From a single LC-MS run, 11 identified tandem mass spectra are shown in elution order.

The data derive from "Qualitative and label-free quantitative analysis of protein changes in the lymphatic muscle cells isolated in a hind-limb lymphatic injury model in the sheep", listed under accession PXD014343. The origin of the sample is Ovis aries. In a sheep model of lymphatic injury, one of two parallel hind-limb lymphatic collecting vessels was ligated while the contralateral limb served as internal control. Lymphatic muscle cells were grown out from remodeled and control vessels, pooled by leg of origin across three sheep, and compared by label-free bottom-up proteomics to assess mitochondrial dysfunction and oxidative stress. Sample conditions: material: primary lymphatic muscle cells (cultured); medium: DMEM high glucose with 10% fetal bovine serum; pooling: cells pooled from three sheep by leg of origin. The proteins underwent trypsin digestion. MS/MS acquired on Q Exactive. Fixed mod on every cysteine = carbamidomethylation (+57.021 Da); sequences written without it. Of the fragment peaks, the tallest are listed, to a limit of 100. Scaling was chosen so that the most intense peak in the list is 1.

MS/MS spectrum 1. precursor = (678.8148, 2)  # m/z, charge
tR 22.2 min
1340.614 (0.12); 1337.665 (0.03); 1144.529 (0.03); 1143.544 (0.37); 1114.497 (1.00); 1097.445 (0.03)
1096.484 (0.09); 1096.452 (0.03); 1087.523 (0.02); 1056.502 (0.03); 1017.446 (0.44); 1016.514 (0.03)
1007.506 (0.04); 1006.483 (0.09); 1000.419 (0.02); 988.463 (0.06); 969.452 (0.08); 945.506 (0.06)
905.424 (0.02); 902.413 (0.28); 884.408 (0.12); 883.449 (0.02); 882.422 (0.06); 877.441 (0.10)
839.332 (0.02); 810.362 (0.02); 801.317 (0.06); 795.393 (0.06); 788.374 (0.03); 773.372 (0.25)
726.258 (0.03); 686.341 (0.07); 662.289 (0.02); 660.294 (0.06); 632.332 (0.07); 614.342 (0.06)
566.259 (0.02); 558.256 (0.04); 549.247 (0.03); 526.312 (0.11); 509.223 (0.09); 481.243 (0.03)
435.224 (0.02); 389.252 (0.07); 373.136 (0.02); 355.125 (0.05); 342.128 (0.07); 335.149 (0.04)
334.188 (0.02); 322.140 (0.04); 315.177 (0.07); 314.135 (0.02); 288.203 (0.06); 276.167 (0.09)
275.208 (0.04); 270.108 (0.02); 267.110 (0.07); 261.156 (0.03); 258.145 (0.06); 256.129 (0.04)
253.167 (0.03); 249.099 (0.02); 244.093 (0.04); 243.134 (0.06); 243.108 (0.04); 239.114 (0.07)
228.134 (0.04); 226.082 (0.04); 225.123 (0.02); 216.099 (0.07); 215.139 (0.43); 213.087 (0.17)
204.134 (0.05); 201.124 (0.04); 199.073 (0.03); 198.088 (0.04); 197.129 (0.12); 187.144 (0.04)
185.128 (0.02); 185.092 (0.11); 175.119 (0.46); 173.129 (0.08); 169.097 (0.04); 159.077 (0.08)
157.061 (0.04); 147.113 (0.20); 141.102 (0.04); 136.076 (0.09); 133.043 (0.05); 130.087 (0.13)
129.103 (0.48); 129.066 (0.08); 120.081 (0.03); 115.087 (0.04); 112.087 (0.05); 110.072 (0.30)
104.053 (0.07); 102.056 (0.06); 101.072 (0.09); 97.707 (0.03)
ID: EIPDESCHITR
Confidence: firm, 99%
Not ruled out: none in contention
Interpreted peaks:
  1114.497 y9
  175.119 y1
  1017.446 y8
  215.139 a2
  110.072 immonium H
  902.413 y7
  773.372 y6
  213.087 int PD
  884.408 y7-H2O
  526.312 y4
  185.092 int PD-CO
  276.167 y2
  1096.484 y9-H2O
  509.223 y8(2+)
  342.128 int PDE
  686.341 y5
  389.252 y3
  102.056 a1
  243.134 b2
  133.043 immonium C(cam)
  112.087 immonium R-NH3
  1000.419 y8-NH3
  225.123 b2-H2O

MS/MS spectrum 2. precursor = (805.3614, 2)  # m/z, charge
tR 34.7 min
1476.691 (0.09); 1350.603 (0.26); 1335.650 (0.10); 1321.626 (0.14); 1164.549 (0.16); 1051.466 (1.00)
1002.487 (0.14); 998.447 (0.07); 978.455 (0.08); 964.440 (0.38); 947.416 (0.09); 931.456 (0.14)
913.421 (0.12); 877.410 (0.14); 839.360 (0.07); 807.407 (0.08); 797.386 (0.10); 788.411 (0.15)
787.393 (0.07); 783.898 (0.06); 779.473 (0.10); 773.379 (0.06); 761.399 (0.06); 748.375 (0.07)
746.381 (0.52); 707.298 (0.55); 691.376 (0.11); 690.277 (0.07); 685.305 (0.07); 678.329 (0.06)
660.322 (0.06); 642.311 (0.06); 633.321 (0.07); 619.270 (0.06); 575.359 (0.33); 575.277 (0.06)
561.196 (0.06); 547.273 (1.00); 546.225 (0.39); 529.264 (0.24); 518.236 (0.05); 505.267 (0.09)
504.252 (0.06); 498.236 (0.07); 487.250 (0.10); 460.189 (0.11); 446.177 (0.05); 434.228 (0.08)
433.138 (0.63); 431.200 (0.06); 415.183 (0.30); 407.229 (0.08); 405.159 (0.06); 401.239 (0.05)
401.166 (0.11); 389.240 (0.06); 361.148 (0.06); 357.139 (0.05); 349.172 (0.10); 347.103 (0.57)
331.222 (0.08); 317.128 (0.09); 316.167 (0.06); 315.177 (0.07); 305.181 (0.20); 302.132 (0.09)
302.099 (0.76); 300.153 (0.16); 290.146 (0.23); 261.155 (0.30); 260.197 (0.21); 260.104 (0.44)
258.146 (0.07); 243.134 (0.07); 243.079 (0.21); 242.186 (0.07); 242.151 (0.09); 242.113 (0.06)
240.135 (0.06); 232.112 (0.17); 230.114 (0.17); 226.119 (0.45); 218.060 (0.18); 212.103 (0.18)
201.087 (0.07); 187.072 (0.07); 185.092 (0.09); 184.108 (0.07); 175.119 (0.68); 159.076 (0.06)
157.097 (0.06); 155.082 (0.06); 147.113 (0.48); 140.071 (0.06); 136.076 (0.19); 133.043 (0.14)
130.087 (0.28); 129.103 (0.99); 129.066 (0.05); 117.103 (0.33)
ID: VCGELSSGICPTSDK
Confidence: firm, 99%
Not ruled out: none in contention
Interpreted peaks:
  1051.466 y10
  547.273 y5
  129.103 y1-H2O
  347.103 int CGE
  707.298 y6
  147.113 y1
  260.104 b2
  964.440 y9
  130.087 y1-NH3
  1350.603 y13
  529.264 y5-H2O
  232.112 a2
  300.153 int GEL
  1164.549 y11
  133.043 immonium C(cam)
  877.410 y8
  460.189 int CGEL
  401.166 int PTSD
  349.172 y3
  317.128 b3
  947.416 y9-NH3
  258.146 int SGI
  690.277 y6-NH3
  240.135 int SGI-H2O
  446.177 b4

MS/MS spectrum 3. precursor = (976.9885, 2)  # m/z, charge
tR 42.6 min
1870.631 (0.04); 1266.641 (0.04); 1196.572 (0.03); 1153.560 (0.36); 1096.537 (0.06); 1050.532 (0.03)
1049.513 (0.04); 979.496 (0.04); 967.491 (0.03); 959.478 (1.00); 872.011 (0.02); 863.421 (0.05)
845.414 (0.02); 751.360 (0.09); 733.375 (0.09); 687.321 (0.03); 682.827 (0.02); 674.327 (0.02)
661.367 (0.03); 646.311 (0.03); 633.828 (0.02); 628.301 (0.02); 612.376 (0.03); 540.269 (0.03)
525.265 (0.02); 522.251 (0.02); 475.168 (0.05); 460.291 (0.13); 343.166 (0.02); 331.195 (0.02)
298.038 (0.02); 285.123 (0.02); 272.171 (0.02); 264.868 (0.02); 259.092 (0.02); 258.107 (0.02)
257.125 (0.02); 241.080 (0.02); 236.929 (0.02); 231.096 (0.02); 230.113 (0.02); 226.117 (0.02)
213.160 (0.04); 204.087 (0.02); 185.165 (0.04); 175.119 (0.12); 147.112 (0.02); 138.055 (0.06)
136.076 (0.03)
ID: VLTEEDIGHPETGDAITR
Confidence: good, 90%
Not ruled out: none in contention
Interpreted peaks:
  959.478 y9
  1153.560 y11
  460.291 y4
  175.119 y1
  733.375 y7
  1096.537 y10
  475.168 int TEED
  185.165 a2
  213.160 b2
  1266.641 y12
  687.321 b6
  259.092 int EE
  633.828 y12(2+)
  231.096 int TE
  682.827 y13-NH3(2+)
  241.080 int EE-H2O

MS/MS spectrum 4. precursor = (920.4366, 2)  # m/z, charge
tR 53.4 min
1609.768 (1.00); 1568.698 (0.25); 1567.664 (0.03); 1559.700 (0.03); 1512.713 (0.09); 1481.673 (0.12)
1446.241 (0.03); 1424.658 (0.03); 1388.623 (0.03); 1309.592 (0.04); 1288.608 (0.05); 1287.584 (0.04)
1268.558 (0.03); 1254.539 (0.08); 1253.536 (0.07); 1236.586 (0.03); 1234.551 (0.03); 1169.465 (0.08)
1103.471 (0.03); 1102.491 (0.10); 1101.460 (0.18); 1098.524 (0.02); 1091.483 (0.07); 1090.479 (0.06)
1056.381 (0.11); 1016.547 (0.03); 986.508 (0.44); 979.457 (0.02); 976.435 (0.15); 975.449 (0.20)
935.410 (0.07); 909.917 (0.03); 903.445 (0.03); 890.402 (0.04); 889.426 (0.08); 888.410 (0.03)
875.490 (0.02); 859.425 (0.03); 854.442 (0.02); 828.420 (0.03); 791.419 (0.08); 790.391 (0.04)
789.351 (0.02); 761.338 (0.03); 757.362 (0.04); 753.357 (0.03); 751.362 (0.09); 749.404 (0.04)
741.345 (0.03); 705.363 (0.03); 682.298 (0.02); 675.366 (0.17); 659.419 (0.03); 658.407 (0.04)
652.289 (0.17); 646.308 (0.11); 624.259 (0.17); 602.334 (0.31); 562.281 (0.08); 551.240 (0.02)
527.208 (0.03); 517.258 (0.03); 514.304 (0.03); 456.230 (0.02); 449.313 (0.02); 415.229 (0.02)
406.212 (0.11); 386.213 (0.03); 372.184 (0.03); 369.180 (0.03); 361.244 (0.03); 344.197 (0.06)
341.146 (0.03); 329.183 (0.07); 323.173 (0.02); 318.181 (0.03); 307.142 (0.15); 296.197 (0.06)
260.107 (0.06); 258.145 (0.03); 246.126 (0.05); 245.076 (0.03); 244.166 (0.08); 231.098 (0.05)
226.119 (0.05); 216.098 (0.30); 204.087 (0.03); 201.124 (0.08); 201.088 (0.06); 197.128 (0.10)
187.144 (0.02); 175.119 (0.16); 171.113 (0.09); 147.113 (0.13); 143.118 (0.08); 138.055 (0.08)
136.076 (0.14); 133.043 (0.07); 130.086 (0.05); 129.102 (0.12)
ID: TEPPQGEDPVDICNLR
Confidence: good, 90%
Not ruled out: none in contention
Interpreted peaks:
  1609.768 y14
  986.508 y8
  624.259 int PPQGED
  675.366 y5
  175.119 y1
  1512.713 y13
  562.281 y4
  133.043 immonium C(cam)
  231.098 b2
  790.391 y6
  527.208 int PQGED
  323.173 int PPQ

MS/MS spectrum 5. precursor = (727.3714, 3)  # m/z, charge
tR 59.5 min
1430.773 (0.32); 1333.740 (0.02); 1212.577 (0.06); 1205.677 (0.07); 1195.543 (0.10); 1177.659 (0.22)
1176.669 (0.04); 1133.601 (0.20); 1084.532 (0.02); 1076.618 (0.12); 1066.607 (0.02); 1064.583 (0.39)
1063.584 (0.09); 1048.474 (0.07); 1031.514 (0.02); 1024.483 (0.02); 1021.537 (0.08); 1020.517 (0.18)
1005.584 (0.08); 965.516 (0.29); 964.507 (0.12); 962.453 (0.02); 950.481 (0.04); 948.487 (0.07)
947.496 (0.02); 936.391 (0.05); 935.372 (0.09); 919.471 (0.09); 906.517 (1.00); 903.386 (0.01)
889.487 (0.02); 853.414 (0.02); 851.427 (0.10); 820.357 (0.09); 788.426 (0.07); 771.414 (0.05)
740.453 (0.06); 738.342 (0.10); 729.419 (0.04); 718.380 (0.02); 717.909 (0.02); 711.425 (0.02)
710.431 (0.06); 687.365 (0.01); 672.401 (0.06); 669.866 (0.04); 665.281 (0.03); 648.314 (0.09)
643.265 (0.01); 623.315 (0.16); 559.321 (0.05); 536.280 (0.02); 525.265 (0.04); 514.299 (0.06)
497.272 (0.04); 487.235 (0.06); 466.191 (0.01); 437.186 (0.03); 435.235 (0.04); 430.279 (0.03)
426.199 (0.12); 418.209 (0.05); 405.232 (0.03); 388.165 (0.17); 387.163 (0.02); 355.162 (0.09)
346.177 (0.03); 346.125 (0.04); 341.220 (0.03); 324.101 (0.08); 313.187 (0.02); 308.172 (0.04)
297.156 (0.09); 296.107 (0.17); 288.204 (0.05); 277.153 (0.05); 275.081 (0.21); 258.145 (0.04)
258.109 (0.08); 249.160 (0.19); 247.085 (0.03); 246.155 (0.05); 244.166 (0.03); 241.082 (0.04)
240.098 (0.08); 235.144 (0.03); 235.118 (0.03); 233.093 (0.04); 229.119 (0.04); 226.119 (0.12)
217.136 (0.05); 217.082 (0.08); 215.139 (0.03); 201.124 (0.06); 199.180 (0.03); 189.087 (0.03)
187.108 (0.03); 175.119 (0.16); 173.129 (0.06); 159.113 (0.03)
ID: LYSEEQPQEAVPHLEAALR
Confidence: firm, 99%
Not ruled out: none in contention
Interpreted peaks:
  906.517 y8
  1430.773 y13
  249.160 a2
  175.119 y1
  1076.618 y10
  426.199 int PQEA
  355.162 int EQP
  1005.584 y9
  1205.677 y11
  672.401 y6
  277.153 b2
  771.414 y14-NH3(2+)
  288.204 y2
  559.321 y5
  346.125 int SEE
  525.265 int PQEAV
  405.232 y7(2+)
  346.177 b3-H2O
  430.279 y4
  889.487 y8-NH3
  1333.740 y12

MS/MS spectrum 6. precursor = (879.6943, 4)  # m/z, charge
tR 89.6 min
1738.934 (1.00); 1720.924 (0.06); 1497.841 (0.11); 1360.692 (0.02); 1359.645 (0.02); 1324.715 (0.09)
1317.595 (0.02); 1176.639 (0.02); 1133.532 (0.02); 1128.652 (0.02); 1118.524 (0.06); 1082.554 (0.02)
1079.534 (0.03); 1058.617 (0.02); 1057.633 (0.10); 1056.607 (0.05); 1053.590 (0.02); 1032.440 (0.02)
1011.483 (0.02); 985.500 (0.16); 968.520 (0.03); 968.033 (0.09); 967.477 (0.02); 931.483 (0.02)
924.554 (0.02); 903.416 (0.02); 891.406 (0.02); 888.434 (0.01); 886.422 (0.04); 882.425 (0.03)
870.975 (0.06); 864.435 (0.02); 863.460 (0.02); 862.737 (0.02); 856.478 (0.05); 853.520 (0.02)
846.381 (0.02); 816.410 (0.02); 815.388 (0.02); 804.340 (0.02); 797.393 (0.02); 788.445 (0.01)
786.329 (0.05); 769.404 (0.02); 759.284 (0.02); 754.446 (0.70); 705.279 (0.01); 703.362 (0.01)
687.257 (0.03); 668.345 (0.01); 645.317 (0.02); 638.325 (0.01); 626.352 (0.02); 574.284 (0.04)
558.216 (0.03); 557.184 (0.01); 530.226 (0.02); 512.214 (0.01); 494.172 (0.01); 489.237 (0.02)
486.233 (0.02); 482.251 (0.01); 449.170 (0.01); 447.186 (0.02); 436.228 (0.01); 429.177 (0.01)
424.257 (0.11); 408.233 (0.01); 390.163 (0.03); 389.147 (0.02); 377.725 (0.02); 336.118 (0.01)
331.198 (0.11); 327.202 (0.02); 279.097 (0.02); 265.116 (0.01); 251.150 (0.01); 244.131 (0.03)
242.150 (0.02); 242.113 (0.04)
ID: EEGPYEVEVTYDGIPVPGSPFSLEAVPPTKPSK
Confidence: good, 90%
Not ruled out: none in contention
Interpreted peaks:
  1738.934 y17
  754.446 y7
  424.257 int PPTK
  1497.841 y14
  331.198 y3
  968.033 y19(2+)
  1720.924 y17-H2O
  786.329 b7-H2O
  574.284 int PFSLE
  242.113 int PGS
  558.216 b5-H2O
  687.257 b6-H2O
  390.163 int PYE
  1053.590 y10
  804.340 b7
  377.725 y7(2+)
  1032.440 b9
  327.202 int PTK
  279.097 int YD
  924.554 y9
  447.186 int EGPY
  486.233 int PGSPF
  489.237 int PYEV
  853.520 y8
  705.279 b6
  336.118 int YDG
  265.116 int TY

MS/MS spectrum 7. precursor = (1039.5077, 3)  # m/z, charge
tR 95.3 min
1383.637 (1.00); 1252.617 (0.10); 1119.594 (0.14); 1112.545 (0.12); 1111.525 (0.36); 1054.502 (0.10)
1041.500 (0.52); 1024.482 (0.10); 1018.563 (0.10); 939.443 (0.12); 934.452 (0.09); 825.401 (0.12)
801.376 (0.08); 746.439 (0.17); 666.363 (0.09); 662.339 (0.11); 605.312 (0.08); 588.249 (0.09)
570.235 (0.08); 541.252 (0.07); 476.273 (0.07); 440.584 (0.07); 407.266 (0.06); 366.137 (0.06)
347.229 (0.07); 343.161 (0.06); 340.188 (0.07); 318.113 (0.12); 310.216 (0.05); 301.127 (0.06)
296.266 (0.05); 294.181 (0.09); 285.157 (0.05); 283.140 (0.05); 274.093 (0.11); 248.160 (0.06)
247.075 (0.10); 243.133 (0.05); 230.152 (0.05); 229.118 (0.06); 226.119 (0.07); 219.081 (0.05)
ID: LTKEEILDNWNMFVGSQATNYGEDLTK
Confidence: good, 90%
Not ruled out: none in contention
Interpreted peaks:
  1383.637 y13
  1111.525 y10
  939.443 y8
  825.401 y7
  662.339 y6
  605.312 y5
  476.273 y4
  248.160 y2
  343.161 int LDN
  230.152 y2-H2O

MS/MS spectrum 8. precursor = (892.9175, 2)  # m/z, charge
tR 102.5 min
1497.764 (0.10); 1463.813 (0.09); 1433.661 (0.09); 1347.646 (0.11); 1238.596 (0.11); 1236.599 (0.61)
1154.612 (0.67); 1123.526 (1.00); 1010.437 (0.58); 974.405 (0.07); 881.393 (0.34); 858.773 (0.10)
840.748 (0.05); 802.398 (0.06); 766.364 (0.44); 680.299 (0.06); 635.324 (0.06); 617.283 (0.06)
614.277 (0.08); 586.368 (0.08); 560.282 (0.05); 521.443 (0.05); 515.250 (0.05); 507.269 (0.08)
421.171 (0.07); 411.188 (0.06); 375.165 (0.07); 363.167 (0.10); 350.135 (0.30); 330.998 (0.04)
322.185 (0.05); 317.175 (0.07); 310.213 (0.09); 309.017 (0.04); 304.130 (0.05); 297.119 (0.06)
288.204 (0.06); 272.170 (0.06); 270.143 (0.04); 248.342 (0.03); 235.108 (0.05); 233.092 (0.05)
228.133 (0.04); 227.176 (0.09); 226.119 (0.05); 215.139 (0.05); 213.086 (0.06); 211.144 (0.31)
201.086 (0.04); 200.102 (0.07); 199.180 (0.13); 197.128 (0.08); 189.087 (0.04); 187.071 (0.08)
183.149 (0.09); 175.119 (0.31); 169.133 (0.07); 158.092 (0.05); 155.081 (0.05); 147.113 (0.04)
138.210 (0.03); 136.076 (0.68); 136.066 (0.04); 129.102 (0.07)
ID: ADYAQLLEDMQNAFR
Confidence: firm, 99%
Not ruled out: none in contention
Interpreted peaks:
  1123.526 y9
  136.076 immonium Y
  1236.599 y10
  1010.437 y8
  766.364 y6
  881.393 y7
  175.119 y1
  350.135 b3
  199.180 int LL-CO
  1347.646 y11-NH3
  363.167 int YAQ
  227.176 int LL
  507.269 y4
  187.071 b2
  200.102 int AQ
  421.171 b4
  635.324 y5
  158.092 y1-NH3
  322.185 y2
  235.108 int YA

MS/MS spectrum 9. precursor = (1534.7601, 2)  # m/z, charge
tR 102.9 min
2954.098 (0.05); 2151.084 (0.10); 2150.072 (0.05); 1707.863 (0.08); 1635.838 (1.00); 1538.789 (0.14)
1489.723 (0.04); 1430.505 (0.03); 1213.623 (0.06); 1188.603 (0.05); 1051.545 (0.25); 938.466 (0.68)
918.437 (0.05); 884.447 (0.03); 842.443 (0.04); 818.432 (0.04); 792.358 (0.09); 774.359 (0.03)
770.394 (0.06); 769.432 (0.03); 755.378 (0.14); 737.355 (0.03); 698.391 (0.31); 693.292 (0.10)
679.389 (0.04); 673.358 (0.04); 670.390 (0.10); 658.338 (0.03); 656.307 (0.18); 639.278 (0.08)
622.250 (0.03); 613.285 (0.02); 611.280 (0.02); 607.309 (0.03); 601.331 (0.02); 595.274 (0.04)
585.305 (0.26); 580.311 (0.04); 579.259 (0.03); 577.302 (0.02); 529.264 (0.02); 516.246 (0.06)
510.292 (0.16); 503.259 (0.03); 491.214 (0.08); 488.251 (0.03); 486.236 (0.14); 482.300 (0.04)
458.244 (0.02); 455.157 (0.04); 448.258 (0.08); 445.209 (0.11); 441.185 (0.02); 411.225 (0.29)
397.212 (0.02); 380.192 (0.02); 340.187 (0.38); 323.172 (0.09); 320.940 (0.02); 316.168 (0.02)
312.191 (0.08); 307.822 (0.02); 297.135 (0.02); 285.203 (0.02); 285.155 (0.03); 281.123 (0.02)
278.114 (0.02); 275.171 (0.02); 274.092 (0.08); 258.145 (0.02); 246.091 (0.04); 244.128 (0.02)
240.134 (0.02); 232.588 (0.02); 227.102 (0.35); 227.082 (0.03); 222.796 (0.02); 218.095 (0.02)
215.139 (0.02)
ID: NMPEIAVYPAFEAPPQYVLPTYEMAVK
Confidence: good, 90%
Not ruled out: none in contention
Interpreted peaks:
  1635.838 y14
  938.466 y8
  340.187 int PEI
  227.102 int PE
  698.391 int PPQYVL
  411.225 int PEIA
  585.305 int PPQYV
  1051.545 y9
  656.307 b6
  510.292 int PEIAV
  486.236 int PPQY
  1538.789 y13
  755.378 b7
  445.209 int PAFE
  2151.084 y19
  693.292 int PTYEMA
  323.172 int PPQ
  312.191 int LPT
  491.214 int PTYE
  639.278 b6-NH3
  448.258 y4
  516.246 int PAFEA
  918.437 b8
  818.432 y14(2+)
  673.358 int PEIAVY
  246.091 b2
  455.157 b4-NH3
  488.251 int PQYV
  218.095 a2
  601.331 int PQYVL
  316.168 int PAF
  577.302 y5

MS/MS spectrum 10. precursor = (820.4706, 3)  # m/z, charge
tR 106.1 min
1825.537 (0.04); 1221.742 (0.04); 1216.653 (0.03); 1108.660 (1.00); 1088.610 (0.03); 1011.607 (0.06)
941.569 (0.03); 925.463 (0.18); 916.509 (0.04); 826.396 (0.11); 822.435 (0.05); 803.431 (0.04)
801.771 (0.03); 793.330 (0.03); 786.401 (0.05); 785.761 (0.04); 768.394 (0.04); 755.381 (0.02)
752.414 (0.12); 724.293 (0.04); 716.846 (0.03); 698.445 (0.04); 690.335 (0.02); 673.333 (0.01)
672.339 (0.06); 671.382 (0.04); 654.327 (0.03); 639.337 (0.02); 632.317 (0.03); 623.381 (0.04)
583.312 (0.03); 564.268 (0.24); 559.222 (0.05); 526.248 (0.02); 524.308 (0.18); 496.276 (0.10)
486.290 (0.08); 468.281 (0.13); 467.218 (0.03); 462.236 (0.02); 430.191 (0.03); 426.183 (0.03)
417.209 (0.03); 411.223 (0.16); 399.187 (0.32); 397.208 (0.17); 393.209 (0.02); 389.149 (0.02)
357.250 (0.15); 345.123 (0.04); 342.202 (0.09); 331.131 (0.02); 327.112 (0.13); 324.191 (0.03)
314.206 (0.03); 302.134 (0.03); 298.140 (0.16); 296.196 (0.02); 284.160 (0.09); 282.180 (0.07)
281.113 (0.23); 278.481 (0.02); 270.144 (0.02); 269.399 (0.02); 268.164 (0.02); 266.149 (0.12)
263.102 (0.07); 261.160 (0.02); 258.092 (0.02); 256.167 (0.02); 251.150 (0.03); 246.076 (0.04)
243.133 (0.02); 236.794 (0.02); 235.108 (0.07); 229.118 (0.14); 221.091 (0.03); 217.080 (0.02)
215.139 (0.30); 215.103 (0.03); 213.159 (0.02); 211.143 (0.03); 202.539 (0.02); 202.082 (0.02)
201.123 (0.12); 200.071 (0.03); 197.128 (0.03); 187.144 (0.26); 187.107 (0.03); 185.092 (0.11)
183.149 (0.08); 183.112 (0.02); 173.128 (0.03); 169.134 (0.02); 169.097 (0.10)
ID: TLVPAEVVSENVIPALELVEPIK
Confidence: good, 90%
Not ruled out: none in contention
Interpreted peaks:
  1108.660 y10
  215.139 b2
  187.144 a2
  524.308 int PALEL
  397.208 int VPAE
  411.223 int PALE
  298.140 int PAE
  357.250 y3
  468.281 y4-H2O
  496.276 int PAEVV
  342.202 int ELV
  486.290 y4
  282.180 int IPA
  1011.607 y9
  1221.742 y11
  698.445 y6
  197.128 b2-H2O
  324.191 int ELV-H2O
  430.191 int VSEN
  314.206 b3
  583.312 int PAEVVS
  296.196 b3-H2O
  268.164 int VPA

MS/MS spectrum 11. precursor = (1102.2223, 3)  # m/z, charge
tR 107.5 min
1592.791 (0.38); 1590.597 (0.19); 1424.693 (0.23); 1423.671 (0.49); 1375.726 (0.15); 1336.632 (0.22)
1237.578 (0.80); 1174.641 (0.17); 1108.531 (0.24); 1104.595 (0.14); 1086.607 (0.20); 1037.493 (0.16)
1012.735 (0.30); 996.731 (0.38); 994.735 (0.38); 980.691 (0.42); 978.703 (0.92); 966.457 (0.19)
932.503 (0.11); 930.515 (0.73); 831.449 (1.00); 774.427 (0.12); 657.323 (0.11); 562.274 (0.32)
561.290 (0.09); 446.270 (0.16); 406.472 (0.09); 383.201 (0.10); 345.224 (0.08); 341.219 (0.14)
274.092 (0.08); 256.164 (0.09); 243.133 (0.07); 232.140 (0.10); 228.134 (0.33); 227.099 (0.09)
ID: NILADSSSQPVWLMAVGCTTSGVVGLVNCLR
Confidence: good, 90%
Not ruled out: none in contention
Interpreted peaks:
  831.449 y7
  930.515 y8
  1592.791 y15
  228.134 b2
  562.274 y4
  1086.607 y10
  1375.726 y13
  341.219 b3
  774.427 y6
  256.164 int GVV